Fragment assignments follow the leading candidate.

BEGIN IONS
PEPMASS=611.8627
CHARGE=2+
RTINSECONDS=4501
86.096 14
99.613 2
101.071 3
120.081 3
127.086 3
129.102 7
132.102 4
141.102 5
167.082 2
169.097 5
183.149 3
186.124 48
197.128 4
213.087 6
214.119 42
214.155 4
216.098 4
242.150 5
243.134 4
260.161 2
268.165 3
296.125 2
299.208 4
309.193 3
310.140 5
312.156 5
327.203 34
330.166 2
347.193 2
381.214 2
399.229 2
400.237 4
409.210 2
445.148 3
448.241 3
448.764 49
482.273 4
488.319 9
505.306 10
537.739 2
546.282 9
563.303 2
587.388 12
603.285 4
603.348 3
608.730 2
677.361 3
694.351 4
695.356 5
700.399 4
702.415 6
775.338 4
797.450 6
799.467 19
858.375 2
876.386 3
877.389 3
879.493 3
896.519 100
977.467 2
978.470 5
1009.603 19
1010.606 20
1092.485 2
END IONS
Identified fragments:
* 488.319 = y4
* 587.388 = y5 +V
* 702.415 = y6 +D
* 799.467 = y7 +P
* 400.237 = y7++
* 896.519 = y8 +P
* 448.764 = y8++
* 1009.603 = y9 +L
* 505.306 = y9++
* 214.119 = b2 +NV
* 327.203 = b3 +L
* 879.493 = y8-NH3
* 309.193 = b3-H2O
* 186.124 = a2
* 299.208 = a3
* 603.348 = precursor-NH3++
* 213.087 = int PD
* 310.140 = int PPD
* 312.156 = int PDV
* 409.210 = int PPDV
* 86.096 = immonium L/I
* 1010.606 = y9 isotope
Proposed sequence: NVLPPDVLTRV
Reliability: near certain
Modified residues: none
Calculated monoisotopic mass: 1221.7081 Da
Precursor mass error: +2.2 ppm
Intensity explained: 74%
Bonds covered: 6 of 10
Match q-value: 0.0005
From protein: Cysteine--tRNA ligase, cytoplasmic (CARS1, P49589)
Position in protein: 231-241
Taxon: Homo sapiens
Measured neutral mass: 1221.711 Da
Order not fixed by the main ion series: N1-V2, L8-V11

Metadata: The material is from Homo sapiens. Conditions of this sample: run type: fraction series; strain: SK-N-MC expressing HLA-A*02:01; material: cells; health: Ewing sarcoma; treatment: interferon gamma; dose: 100 IU/mL; time: 24 h; extract: HLA class I peptides (bb7.2 immunoprecipitation); fraction: 4. Which protease was used? None; the peptides were measured undigested. Instrument: Orbitrap Fusion, HCD.